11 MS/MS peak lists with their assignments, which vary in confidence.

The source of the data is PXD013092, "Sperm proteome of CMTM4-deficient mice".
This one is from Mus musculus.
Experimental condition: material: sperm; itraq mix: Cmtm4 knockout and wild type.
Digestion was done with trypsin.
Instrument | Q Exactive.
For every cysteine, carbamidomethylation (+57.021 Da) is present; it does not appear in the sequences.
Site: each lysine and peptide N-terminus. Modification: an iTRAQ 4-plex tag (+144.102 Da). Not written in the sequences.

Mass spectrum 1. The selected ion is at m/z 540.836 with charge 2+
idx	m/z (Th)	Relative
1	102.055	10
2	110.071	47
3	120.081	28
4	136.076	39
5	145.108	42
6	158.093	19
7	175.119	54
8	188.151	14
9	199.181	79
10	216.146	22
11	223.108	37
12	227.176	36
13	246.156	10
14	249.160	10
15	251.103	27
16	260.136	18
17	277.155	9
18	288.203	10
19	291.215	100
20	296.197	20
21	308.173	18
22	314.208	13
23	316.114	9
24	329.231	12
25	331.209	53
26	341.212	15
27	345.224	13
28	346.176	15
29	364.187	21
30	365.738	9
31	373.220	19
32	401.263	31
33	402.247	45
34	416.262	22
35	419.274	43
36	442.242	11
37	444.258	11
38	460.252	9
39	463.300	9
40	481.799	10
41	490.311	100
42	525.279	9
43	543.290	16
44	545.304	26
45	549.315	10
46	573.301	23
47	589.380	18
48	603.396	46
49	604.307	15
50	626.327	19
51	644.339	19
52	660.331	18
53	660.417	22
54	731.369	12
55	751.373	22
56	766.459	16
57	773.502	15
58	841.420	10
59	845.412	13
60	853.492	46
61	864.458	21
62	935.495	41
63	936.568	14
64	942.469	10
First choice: YLAGLQK
Assignment confidence: almost certain, 99%
Not ruled out: none
Protein: Dynein axonemal heavy chain 3 (Dnah3, Q8BW94); Measured neutral mass: 1079.657 Da
Peak assignments:
* 291.215 = y1
* 402.247 = y2-NH3
* 419.274 = y2
* 145.108 = intact tag
* 136.076 = imm(Y)
* 401.263 = y2-H2O
* 660.417 = y5
* 589.380 = y4
* 308.173 = b1
* 773.502 = y6
* 549.315 = b4

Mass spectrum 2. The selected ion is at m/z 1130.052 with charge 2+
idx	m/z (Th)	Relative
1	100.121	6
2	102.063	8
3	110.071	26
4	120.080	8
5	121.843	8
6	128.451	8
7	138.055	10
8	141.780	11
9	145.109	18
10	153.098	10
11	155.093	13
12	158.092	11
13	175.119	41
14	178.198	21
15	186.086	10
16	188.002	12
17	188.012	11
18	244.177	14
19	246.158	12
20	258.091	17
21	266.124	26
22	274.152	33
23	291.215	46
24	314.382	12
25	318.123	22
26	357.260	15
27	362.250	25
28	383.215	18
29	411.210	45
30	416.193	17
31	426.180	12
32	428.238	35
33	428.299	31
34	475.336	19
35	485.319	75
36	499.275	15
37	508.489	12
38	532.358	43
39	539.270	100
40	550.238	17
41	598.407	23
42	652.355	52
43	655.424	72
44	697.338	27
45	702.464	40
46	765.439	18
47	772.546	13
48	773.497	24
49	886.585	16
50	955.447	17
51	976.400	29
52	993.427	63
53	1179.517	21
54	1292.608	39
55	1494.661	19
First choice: EHQIISDLSVPCSVSQCR
Assignment confidence: almost certain, 99%
Not ruled out: none
Protein: Protein FAM221B (Fam221b, Q8C627); Measured neutral mass: 2258.089 Da
Peak assignments:
* 539.270 = b3
* 993.427 = y8
* 652.355 = b4
* 411.210 = b2
* 175.119 = y1
* 1292.608 = y11
* 274.152 = b1
* 976.400 = y8-NH3
* 266.124 = int(HQ)
* 110.071 = imm(H)
* 318.123 = y2-NH3
* 1179.517 = y10
* 1494.661 = y13
* 765.439 = b5
* 145.109 = intact tag
* 383.215 = a2
* 258.091 = int(PC)
* 550.238 = y4
* 246.158 = a1
* 158.092 = y1-NH3

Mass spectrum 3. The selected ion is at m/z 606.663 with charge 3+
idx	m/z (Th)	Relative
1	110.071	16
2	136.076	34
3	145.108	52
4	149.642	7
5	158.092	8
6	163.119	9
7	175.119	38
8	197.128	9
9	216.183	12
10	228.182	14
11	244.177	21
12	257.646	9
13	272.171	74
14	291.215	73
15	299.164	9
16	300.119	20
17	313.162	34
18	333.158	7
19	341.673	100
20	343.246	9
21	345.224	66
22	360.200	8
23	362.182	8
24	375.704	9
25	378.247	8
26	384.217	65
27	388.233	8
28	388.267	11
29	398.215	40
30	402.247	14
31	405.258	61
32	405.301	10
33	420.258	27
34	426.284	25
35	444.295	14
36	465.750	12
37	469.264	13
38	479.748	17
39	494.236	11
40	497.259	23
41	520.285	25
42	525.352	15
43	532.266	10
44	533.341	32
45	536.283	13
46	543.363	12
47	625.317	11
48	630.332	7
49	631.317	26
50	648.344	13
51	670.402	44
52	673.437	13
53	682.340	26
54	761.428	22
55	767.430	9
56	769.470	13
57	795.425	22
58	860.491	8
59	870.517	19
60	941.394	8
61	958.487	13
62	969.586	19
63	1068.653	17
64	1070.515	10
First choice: TNHQGIYVLQDNK
Assignment confidence: almost certain, 99%
Not ruled out: none
Protein: Trafficking protein particle complex subunit 6B (Trappc6b, Q9D289); Measured neutral mass: 1816.967 Da
Peak assignments:
* 341.673 = b5++
* 291.215 = y1
* 405.258 = y2
* 145.108 = intact tag
* 398.215 = b6++
* 313.162 = b4++
* 136.076 = imm(Y)
* 631.317 = y4-NH3
* 682.340 = b5
* 520.285 = y3
* 497.259 = b3
* 761.428 = y5
* 795.425 = b6
* 479.748 = b7++
* 110.071 = imm(H)
* 469.264 = a3
* 958.487 = b7
* 648.344 = y4
* 625.317 = b4
* 767.430 = a6
* 388.233 = y2-NH3
* 860.491 = y6
* 360.200 = b2
* 333.158 = b5-NH3++
* 630.332 = y4-H2O

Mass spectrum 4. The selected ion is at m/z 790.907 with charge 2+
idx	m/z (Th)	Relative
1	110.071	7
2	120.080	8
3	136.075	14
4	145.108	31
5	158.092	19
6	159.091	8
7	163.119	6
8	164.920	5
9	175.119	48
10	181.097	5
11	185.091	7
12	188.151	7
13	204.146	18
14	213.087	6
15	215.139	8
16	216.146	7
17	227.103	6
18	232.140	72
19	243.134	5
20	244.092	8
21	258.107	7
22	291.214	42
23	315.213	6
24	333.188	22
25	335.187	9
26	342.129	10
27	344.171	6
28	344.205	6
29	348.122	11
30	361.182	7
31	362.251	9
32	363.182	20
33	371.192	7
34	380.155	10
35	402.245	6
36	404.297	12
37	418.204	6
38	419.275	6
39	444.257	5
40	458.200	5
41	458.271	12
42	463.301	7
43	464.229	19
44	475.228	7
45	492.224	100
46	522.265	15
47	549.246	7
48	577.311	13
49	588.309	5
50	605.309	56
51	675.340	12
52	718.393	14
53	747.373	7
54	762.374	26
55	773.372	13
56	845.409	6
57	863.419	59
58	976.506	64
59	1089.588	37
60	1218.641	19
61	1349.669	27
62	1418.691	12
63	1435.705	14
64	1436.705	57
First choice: SMELLTSSLNEGR
Assignment confidence: almost certain, 99%
Not ruled out: none
Protein: Elongation factor-like GTPase 1 (Efl1, Q8C0D5); Measured neutral mass: 1579.799 Da
Peak assignments:
* 492.224 = b3
* 232.140 = b1
* 976.506 = y9
* 863.419 = y8
* 605.309 = b4
* 175.119 = y1
* 1089.588 = y10
* 145.108 = intact tag
* 1349.669 = b11
* 762.374 = y7
* 363.182 = b2
* 158.092 = y1-NH3
* 464.229 = a3
* 1218.641 = y11
* 204.146 = a1
* 718.393 = b5
* 577.311 = a4
* 675.340 = y6
* 335.187 = a2
* 215.139 = int(LT)
* 244.092 = int(NE)
* 475.228 = y4
* 361.182 = y3
* 845.409 = y8-H2O
* 458.200 = y4-NH3
* 243.134 = int(EL)
* 588.309 = y5

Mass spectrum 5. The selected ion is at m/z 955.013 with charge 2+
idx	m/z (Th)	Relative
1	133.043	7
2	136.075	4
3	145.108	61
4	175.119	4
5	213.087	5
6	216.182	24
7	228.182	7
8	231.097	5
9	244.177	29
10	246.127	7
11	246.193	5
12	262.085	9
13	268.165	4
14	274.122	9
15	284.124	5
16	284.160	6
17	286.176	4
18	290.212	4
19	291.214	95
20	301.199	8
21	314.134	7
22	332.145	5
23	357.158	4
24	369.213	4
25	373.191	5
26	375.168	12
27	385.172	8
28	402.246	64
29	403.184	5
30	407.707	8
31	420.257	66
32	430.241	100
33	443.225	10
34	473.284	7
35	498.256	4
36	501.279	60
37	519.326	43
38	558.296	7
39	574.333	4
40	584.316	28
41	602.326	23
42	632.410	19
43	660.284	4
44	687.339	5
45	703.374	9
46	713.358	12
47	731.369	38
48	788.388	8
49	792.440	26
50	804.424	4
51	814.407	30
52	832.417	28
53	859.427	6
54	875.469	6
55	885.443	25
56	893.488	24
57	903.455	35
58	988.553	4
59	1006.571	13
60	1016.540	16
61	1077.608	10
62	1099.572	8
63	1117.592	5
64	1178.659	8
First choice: VGEATETALTCLVEK
Assignment confidence: almost certain, 99%
Not ruled out: none
Measured neutral mass: 1908.011 Da
Peak assignments:
* 430.241 = b3
* 291.214 = y1
* 420.257 = y2
* 402.246 = a3
* 145.108 = intact tag
* 501.279 = b4
* 519.326 = y3
* 731.369 = b6
* 903.455 = b8
* 814.407 = b7-H2O
* 244.177 = b1
* 584.316 = b5-H2O
* 832.417 = b7
* 792.440 = y5
* 885.443 = b8-H2O
* 216.182 = a1
* 893.488 = y6
* 602.326 = b5
* 632.410 = y4
* 1016.540 = b9
* 1006.571 = y7
* 375.168 = int(LTC)
* 713.358 = b6-H2O
* 1077.608 = y8
* 262.085 = int(TC)
* 703.374 = a6
* 274.122 = int(CL)
* 301.199 = b2
* 1099.572 = b10-H2O
* 1178.659 = y9
* 314.134 = int(TET-H2O)
* 246.127 = int(CL-CO)
* 473.284 = a4
* 133.043 = imm(C(cam))
* 875.469 = y6-H2O
* 403.184 = int(ATET)
* 231.097 = int(TE)
* 332.145 = int(TET)
* 373.191 = int(CLV)
* 1117.592 = b10
* 213.087 = int(TE-H2O)
* 357.158 = int(LTC-H2O)
* 804.424 = a7
* 286.176 = int(TAL)
* 574.333 = a5
* 988.553 = y7-H2O
* 268.165 = int(TAL-H2O)

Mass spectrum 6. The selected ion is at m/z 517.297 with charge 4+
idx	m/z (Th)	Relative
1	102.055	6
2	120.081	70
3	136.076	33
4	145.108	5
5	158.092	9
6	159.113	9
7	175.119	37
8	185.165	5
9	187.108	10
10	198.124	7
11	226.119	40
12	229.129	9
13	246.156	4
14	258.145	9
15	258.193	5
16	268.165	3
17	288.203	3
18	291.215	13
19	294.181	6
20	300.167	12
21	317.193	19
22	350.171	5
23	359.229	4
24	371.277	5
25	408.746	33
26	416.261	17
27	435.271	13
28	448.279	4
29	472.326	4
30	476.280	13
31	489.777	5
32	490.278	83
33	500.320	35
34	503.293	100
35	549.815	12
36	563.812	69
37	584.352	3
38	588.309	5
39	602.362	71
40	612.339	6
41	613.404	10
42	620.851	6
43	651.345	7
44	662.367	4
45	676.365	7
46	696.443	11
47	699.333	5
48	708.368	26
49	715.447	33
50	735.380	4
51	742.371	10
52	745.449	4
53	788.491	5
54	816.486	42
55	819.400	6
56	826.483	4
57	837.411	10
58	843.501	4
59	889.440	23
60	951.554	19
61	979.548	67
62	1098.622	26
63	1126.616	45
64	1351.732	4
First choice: FRPSIAYFPQIVSVAAR
Assignment confidence: almost certain, 99%
Not ruled out: none
Protein: Isochorismatase domain-containing protein 2A (Isoc2a, P85094); Measured neutral mass: 2065.159 Da
Peak assignments:
* 503.293 = y5
* 490.278 = b7++
* 602.362 = y6
* 120.081 = imm(F)
* 563.812 = b8++
* 979.548 = b7
* 1126.616 = b8
* 816.486 = b6
* 226.119 = int(PQ)
* 175.119 = y1
* 408.746 = b6++
* 715.447 = y7
* 136.076 = imm(Y)
* 1098.622 = a8
* 951.554 = a7
* 317.193 = y3
* 416.261 = y4
* 300.167 = y3-NH3
* 187.108 = int(VS)
* 159.113 = int(VS-CO)
* 158.092 = y1-NH3
* 229.129 = y2-NH3
* 258.145 = int(SVA)
* 676.365 = b10++
* 198.124 = int(PQ-CO)
* 612.339 = b9++
* 145.108 = intact tag
* 788.491 = a6
* 826.483 = y8-NH3
* 745.449 = b5
* 448.279 = b2
* 246.156 = y2
* 843.501 = y8
* 1351.732 = b10
* 584.352 = y6-H2O

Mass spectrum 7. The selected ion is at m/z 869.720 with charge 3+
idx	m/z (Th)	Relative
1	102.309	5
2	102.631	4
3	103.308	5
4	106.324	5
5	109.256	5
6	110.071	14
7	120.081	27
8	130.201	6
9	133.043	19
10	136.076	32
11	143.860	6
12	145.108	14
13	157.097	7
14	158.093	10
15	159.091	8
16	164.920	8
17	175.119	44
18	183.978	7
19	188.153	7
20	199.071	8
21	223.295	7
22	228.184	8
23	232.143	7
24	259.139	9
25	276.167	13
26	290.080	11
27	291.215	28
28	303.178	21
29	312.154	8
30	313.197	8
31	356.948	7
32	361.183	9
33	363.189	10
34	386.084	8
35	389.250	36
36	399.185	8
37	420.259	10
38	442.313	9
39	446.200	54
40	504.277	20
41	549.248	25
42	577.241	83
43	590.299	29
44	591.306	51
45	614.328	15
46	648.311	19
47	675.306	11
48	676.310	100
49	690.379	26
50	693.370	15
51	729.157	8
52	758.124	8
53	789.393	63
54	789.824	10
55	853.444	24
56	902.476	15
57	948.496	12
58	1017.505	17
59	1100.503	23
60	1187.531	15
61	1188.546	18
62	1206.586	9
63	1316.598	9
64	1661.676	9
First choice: DGEMVLLDGGCESSCYVSDITR
Assignment confidence: almost certain, 99%
Not ruled out: none
Protein: Xaa-Pro aminopeptidase 3 (Xpnpep3, B7ZMP1); Measured neutral mass: 2606.138 Da
Peak assignments:
* 676.310 = b5
* 577.241 = b4
* 789.393 = b6
* 446.200 = b3
* 591.306 = y5
* 175.119 = y1
* 389.250 = y3
* 136.076 = imm(Y)
* 690.379 = y6
* 549.248 = a4
* 853.444 = y7
* 1100.503 = y9
* 504.277 = y4
* 648.311 = a5
* 133.043 = imm(C(cam))
* 1017.505 = b8
* 1187.531 = y10
* 902.476 = b7
* 145.108 = intact tag
* 276.167 = y2
* 290.080 = int(CE)
* 158.093 = y1-NH3
* 259.139 = y2-NH3
* 232.143 = a1

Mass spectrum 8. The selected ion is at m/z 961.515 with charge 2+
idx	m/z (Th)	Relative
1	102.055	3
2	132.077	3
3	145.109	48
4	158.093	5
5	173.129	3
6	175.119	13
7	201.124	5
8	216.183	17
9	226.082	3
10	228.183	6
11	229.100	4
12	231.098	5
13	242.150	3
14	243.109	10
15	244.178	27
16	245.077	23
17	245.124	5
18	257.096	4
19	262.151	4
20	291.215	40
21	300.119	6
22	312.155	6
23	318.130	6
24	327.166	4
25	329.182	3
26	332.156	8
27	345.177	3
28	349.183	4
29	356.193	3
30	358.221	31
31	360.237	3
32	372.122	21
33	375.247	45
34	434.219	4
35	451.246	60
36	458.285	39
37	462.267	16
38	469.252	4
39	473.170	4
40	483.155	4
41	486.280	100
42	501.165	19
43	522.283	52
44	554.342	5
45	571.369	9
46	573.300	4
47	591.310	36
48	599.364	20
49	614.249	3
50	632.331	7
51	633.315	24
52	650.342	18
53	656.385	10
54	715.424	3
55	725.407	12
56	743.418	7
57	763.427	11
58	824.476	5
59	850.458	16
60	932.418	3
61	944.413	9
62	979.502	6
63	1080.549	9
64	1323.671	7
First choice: VNQIGSVTESLQACK
Assignment confidence: about even, 50%
Not ruled out: VNQIGSVTESIQACK - about even, 50%
Measured neutral mass: 1921.015 Da
Peak assignments (top candidate):
* 486.280 = b3
* 451.246 = y2
* 522.283 = y3
* 145.109 = intact tag
* 291.215 = y1
* 458.285 = a3
* 358.221 = b2
* 244.178 = b1
* 633.315 = y4-NH3
* 599.364 = b4
* 650.342 = y4
* 216.183 = a1
* 850.458 = y6
* 725.407 = b6-H2O
* 763.427 = y5
* 243.109 = int(NQ)
* 656.385 = b5
* 571.369 = a4
* 1080.549 = y8
* 632.331 = y4-H2O
* 743.418 = b6
* 1323.671 = y11
* 979.502 = y7
* 318.130 = int(TES)
* 300.119 = int(TES-H2O)
* 231.098 = int(TE)
* 824.476 = b7-H2O
* 201.124 = int(VT)
* 434.219 = y2-NH3
* 469.252 = b3-NH3
* 242.150 = int(QI)
* 356.193 = int(NQI)
* 329.182 = int(SLQ)
* 173.129 = int(VT-CO)
* 715.424 = a6
* 102.055 = imm(E)
* 345.177 = int(GSVT)

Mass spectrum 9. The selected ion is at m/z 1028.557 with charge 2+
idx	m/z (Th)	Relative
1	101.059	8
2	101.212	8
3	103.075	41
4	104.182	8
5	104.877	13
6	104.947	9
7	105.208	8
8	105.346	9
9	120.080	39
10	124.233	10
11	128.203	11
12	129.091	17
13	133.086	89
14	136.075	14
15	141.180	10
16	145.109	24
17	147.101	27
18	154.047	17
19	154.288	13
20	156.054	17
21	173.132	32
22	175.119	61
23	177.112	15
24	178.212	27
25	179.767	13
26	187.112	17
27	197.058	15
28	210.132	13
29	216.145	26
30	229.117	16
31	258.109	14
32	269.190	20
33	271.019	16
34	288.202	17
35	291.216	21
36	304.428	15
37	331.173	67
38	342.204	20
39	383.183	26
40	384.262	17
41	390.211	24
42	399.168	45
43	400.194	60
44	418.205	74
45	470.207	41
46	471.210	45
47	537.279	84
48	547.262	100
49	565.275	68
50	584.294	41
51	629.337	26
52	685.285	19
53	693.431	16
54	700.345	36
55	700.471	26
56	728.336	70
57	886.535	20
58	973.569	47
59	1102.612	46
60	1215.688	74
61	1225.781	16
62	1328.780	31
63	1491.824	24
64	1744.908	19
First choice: ADSFYIIESGEVSILIR
Assignment confidence: almost certain, 99%
Not ruled out: none
Protein: cAMP-dependent protein kinase type II-alpha regulatory subunit (Prkar2a, P12367); Measured neutral mass: 2055.099 Da
Peak assignments:
* 547.262 = b4-H2O
* 537.279 = a4
* 1215.688 = y11
* 418.205 = b3
* 728.336 = b5
* 565.275 = b4
* 331.173 = b2
* 175.119 = y1
* 400.194 = b3-H2O
* 973.569 = y9
* 1102.612 = y10
* 120.080 = imm(F)
* 700.345 = a5
* 1328.780 = y12
* 700.471 = y6
* 216.145 = b1
* 145.109 = intact tag
* 1491.824 = y13
* 390.211 = a3
* 886.535 = y8
* 384.262 = y3-NH3
* 288.202 = y2
* 229.117 = int(EV)
* 136.075 = imm(Y)

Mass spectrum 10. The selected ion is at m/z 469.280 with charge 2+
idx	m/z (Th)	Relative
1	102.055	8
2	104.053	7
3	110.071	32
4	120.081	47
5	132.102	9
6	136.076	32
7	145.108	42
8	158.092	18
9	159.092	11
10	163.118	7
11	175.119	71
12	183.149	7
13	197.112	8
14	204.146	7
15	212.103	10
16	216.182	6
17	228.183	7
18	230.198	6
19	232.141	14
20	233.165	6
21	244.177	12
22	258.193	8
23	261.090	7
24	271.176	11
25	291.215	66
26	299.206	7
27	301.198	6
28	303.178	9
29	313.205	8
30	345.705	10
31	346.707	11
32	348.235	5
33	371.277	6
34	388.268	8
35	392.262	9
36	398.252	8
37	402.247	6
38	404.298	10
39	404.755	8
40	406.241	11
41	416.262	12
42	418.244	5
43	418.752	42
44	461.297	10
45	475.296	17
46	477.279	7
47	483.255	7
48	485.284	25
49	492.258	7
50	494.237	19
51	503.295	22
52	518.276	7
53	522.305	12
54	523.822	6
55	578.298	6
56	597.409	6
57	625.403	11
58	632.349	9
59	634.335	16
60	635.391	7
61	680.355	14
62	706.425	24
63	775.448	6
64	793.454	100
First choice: SALSFLR
Assignment confidence: almost certain, 99%
Not ruled out: none
Protein: Chitotriosidase-1 (Chit1, Q9D7Q1); Measured neutral mass: 936.545 Da
Peak assignments:
* 175.119 = y1
* 120.081 = imm(F)
* 145.108 = intact tag
* 485.284 = b4-H2O
* 706.425 = y6
* 503.295 = b4
* 158.092 = y1-NH3
* 232.141 = b1
* 416.262 = b3
* 522.305 = y4
* 271.176 = y2-NH3
* 303.178 = b2
* 632.349 = b5-H2O
* 388.268 = a3
* 398.252 = b3-H2O
* 204.146 = a1
* 635.391 = y5
* 418.244 = y3-NH3

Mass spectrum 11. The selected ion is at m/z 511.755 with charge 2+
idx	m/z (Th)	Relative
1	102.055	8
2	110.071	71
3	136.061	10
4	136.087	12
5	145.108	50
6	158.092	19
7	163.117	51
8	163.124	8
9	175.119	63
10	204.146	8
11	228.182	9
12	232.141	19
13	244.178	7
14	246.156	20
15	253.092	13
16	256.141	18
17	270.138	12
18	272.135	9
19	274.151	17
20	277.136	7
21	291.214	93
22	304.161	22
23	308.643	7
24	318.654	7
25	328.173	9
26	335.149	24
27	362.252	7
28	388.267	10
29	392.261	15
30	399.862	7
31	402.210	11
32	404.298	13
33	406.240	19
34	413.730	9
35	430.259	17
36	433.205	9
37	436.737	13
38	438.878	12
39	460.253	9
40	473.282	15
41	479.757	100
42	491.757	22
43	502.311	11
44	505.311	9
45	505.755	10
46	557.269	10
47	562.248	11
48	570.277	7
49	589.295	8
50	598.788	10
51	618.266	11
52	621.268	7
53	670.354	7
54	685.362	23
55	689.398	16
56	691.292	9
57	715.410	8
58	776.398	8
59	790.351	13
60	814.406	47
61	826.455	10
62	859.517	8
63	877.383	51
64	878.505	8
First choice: SVEEEER picked at isotope +1
Assignment confidence: highly likely, 85%
Not ruled out: none
Measured neutral mass: 1021.495 Da (M+1 peak)
Peak assignments:
* 175.119 = y1
* 145.108 = intact tag
* 304.161 = y2
* 158.092 = y1-NH3
* 232.141 = b1
* 790.351 = y6
* 562.248 = y4
* 433.205 = y3
* 691.292 = y5
* 460.253 = b3
* 589.295 = b4
* 102.055 = imm(E)
* 204.146 = a1